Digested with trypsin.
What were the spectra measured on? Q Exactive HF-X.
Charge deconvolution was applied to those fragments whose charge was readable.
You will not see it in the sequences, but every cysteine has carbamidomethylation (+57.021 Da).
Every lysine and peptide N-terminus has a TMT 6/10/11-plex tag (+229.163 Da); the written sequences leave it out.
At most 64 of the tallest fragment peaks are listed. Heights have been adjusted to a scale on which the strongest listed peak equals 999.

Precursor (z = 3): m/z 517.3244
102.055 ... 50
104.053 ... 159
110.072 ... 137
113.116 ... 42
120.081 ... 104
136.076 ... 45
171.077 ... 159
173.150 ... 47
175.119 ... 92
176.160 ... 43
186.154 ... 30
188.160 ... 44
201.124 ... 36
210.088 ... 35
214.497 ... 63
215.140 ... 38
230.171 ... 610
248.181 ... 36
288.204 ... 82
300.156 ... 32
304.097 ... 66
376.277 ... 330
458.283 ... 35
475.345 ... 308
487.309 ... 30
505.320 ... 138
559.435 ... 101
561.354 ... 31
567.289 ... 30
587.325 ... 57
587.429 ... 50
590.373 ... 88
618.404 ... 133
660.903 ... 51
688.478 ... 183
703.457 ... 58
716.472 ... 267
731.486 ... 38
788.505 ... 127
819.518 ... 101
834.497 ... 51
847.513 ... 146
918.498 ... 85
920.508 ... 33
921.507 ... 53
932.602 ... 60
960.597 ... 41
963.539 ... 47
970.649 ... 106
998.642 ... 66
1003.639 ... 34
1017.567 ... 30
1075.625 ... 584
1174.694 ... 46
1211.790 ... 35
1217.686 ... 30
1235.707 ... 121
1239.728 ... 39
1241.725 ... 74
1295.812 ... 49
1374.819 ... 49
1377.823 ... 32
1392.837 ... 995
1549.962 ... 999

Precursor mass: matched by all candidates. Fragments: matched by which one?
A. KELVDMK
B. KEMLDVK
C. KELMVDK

The answer is KEMLDVK, option B.

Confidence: 99%
Peaks accounted for:
1549.96,prec
230.17,whole tag
1075.63,b5
376.28,y1
475.35,y2
716.47,b2
688.48,a2
104.05,Imm-M
847.51,b3
819.52,a3
559.44,a1
590.37,y3
932.60,a4
703.46,y4
834.50,y5
102.06,Imm-E
587.43,b1
963.54,y6
1174.69,b6
960.60,b4